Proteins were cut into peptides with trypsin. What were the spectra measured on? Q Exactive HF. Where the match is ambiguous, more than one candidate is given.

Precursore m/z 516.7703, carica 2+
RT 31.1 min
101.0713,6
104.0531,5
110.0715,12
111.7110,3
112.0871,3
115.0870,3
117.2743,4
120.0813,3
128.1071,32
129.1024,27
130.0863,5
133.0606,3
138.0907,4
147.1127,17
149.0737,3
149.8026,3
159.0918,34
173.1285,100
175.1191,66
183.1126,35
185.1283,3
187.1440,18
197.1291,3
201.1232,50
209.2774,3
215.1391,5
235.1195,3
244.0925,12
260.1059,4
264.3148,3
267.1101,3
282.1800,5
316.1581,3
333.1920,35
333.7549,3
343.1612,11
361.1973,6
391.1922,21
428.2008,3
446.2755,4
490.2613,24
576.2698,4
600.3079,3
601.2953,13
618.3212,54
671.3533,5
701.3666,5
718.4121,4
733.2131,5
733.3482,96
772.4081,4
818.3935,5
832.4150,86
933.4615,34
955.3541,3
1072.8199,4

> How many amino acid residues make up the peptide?
9 residues.

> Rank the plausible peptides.
VTVDQVTDR
Reliability: 0.99

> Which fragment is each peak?
173.13: a2, 733.35: y6, 832.42: y7, 175.12: y1, 618.32: y5, 201.12: b2, 183.11: b2-H2O, 933.46: y8, 490.26: y4, 391.19: y3, 601.30: y5-NH3, 244.09: internal DQ, 343.16: internal VDQ, 101.07: imm. Q, 282.18: b3-H2O, 600.31: y5-H2O, 112.09: imm. R-NH3

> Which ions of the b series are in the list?
b2.

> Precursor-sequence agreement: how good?
The m/z calculates to 516.7696, so the error is +1.3 ppm.

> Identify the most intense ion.
m/z 173.1285 is a2: the first 2 residues (VT), charge 1+, minus CO.